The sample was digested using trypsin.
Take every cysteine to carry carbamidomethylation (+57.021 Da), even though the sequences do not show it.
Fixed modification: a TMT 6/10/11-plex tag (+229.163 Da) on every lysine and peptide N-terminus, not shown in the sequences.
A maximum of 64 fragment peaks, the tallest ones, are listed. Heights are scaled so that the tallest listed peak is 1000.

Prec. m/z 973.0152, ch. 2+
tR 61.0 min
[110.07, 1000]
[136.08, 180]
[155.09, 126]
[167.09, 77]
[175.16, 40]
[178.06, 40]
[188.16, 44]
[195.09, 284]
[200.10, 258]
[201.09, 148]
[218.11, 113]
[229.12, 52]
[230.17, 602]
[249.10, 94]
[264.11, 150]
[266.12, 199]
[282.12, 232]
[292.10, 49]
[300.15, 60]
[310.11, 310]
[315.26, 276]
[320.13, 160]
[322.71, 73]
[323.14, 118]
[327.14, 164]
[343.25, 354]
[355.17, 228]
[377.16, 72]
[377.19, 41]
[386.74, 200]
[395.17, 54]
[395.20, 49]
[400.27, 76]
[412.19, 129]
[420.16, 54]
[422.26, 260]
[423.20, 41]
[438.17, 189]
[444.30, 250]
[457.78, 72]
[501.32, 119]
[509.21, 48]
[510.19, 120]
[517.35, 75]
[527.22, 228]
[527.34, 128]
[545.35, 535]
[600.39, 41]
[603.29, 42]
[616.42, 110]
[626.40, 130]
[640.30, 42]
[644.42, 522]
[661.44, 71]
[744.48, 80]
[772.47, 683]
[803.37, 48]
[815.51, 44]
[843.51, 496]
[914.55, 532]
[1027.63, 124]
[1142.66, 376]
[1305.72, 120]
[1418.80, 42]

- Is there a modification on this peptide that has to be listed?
  Yes. Modification(s): deamidation on N12.

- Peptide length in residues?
  Number of residues: 16.

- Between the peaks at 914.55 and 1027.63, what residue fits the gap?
  The gap amounts to 113.08; the matching residue is leucine or isoleucine (L/I) at residue mass 113.08.

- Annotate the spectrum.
  y2+ +QA 218.11, y3+ +H 355.17, y4+ +G 412.19, y5+ +N[Deamidated] 527.22, y6+ +I 640.30, y7+ +Y 803.37, b1+ +I 343.25, b2+ +T 444.30, b3+ +T 545.35, b4+ +V 644.42, b5+ +Q 772.47, b6+ +A 843.51, b7+ +A 914.55, b8+ +I 1027.63, b9+ +D 1142.66, b10+ +Y 1305.72, b11+ +I 1418.80, y2-H2O+ 200.10, y2-NH3+ 201.09, y4-NH3+ 395.17, y5-NH3+ 510.19, b3-H2O+ 527.34, b4-H2O+ 626.40, a1+ 315.26, a3+ 517.35, a4+ 616.42, a5+ 744.48, a6+ 815.51, internal GH-CO 167.09, internal GH 195.09, internal ID 229.12, internal HQ 266.12, internal AID 300.15, internal N[Deamidated]GH 310.11, internal GHQ 323.14, internal IN[Deamidated]GH 423.20, internal N[Deamidated]GHQ 438.17, Imm-H 110.07, Imm-Y 136.08, intact tag 230.17

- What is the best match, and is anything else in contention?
  ITTVQAAIDYIN[Deamidated]GHQA
Confidence: firm

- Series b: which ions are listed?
  b1, b2, b3, b4, b5, b6, b7, b8, b9, b10 and b11.

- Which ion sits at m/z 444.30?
  Peak m/z 444.30 -> b2+: the first 2 residues (IT), charge 1+.

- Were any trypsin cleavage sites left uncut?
  No.